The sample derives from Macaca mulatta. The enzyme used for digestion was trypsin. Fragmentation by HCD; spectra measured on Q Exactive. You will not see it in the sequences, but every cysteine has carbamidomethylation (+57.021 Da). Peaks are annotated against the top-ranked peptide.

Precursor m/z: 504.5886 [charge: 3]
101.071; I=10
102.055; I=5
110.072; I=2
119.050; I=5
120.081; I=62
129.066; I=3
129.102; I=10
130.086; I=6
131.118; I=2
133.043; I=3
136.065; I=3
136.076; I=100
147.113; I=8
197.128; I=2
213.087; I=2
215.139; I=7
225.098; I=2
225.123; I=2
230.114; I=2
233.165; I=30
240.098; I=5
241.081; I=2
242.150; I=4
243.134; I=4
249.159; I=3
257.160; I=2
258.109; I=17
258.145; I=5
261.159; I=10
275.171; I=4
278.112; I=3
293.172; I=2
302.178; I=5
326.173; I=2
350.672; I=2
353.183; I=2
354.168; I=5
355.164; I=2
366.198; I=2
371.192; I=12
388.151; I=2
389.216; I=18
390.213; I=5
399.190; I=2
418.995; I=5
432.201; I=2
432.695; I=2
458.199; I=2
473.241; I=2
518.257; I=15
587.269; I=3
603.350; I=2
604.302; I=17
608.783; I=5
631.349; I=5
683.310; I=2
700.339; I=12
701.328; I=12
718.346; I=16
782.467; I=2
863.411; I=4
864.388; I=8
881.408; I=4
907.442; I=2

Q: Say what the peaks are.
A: 147.11 y(1); 275.17 y(2); 604.30 y(5); 718.35 y(6); 881.41 y(7); 261.16 b(2); 389.22 b(3); 518.26 b(4); 631.35 b(5); 129.10 y(1)-H2O; 130.09 y(1)-NH3; 257.16 y(2)-H2O; 258.15 y(2)-NH3; 700.34 y(6)-H2O; 350.67 y(6)-H2O^2+; 864.39 y(7)-NH3; 432.20 y(7)-H2O^2+; 432.70 y(7)-NH3^2+; 233.17 a(2); 603.35 a(5); 215.14 internal EI-CO; 225.12 internal EI-H2O; 230.11 internal QE-CO; 240.10 internal QE-H2O; 242.15 internal LQ; 243.13 internal EI; 258.11 internal QE; 278.11 internal YN; 353.18 internal LQE-H2O; 371.19 internal LQE; 458.20 internal TNNQ; 101.07 Q immonium; 102.06 E immonium; 120.08 F immonium; 136.08 Y immonium

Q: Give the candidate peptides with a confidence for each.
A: {"FLQEIYNTNNQK": "99%"}

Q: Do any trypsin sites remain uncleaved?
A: None.

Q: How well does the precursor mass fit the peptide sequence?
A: The m/z calculates to 504.5878, so the error is +1.6 ppm.

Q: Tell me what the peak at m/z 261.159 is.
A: Peak at m/z 261.159, assigned b(2): the first 2 residues (FL), charge 1+.

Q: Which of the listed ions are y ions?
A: y1, y2, y5, y6 and y7.